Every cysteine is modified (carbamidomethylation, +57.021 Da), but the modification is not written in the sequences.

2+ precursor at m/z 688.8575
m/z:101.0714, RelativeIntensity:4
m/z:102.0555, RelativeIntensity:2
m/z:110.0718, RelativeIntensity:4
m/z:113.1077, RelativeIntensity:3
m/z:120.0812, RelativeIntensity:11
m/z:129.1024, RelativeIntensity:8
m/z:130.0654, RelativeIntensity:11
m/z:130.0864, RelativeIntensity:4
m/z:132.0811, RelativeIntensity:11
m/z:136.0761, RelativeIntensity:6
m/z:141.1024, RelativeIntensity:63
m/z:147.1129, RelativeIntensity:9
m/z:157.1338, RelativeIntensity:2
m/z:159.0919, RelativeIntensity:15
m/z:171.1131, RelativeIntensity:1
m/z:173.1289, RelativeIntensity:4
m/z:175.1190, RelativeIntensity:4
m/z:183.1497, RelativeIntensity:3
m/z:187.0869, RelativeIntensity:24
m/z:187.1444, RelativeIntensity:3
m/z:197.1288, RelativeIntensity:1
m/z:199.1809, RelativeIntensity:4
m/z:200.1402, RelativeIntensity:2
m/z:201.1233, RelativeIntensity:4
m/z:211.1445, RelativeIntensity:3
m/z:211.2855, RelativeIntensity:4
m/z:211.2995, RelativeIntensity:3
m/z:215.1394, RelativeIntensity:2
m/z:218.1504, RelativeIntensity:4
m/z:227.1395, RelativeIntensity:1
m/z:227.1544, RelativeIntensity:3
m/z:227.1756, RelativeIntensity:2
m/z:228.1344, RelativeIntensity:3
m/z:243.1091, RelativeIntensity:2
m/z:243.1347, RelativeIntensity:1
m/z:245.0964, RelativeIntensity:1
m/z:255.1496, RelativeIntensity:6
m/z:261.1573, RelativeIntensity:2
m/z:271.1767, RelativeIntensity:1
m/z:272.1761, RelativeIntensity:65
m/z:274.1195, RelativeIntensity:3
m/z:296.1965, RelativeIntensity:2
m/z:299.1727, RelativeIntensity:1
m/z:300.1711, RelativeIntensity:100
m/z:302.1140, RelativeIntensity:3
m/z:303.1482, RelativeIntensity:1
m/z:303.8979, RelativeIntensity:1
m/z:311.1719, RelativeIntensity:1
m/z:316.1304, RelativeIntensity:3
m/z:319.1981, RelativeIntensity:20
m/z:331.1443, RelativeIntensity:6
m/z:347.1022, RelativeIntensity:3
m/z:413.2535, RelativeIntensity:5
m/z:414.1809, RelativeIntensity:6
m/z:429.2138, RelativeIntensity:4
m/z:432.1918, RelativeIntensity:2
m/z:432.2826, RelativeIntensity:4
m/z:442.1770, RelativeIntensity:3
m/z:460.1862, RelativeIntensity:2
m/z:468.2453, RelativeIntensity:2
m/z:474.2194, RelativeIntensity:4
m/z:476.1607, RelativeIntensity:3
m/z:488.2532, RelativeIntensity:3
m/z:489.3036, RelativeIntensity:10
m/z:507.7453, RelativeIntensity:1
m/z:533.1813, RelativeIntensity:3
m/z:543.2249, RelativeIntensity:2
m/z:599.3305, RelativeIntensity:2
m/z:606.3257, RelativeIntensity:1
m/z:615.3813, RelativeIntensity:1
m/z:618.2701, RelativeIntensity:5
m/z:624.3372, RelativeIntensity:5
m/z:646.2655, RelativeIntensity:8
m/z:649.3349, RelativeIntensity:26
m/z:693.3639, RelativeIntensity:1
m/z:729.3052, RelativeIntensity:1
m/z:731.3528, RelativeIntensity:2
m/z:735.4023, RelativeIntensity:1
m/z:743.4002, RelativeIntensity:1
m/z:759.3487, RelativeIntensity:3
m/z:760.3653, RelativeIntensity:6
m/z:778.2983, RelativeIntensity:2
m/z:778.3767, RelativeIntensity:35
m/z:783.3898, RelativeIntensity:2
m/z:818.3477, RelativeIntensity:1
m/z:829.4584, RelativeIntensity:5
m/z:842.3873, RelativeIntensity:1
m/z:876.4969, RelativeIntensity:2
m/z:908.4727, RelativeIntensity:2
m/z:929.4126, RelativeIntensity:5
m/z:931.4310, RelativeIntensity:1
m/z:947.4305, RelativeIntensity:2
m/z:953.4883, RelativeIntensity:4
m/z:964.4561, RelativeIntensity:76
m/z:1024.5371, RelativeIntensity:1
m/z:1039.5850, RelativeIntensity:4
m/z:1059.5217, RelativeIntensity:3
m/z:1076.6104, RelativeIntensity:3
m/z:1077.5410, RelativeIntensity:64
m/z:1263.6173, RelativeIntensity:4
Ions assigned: 147.1129: y1 +K; 218.1504: y2 +A; 319.1981: y3 +T; 432.2826: y4 +I; 489.3036: y5 +G; 649.3349: y6 +C; 778.3767: y7 +E; 964.4561: y8 +W; 1077.5410: y9 +I; 1263.6173: y10 +W; 300.1711: b2 +LW; 413.2535: b3 +I; 599.3305: b4 +W; 129.1024: y1-18; 130.0864: y1-17; 200.1402: y2-18; 201.1233: y2-17; 760.3653: y7-18; 947.4305: y8-17; 474.2194: y8-17^2; 1059.5217: y9-18; 272.1761: a2; 171.1131: int(GI); 187.1444: int(IT-28); 197.1288: int(IT-18); 215.1394: int(IT); 316.1304: int(WE); 331.1443: int(CGI); 347.1022: int(ECG); 429.2138: int(IWE); 432.1918: int(CGIT); 460.1862: int(ECGI); 476.1607: int(WEC); 533.1813: int(WECG); 102.0555: Imm-E; 159.0919: Imm-W
Assignment: LWIWECGITAK 99%
Precursor error: +3.3 ppm; Protein match: Ribonuclease inhibitor (RNH1, P13489)

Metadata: Derived from Homo sapiens. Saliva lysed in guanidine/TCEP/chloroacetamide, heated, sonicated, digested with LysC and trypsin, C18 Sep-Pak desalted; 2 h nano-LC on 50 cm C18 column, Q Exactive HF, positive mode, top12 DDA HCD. Sample conditions: material: stimulated saliva; extract: LysC and trypsin digest; method: nano-LC C18 reversed phase, Q Exactive HF, top12 DDA HCD. Fragmentation | HCD.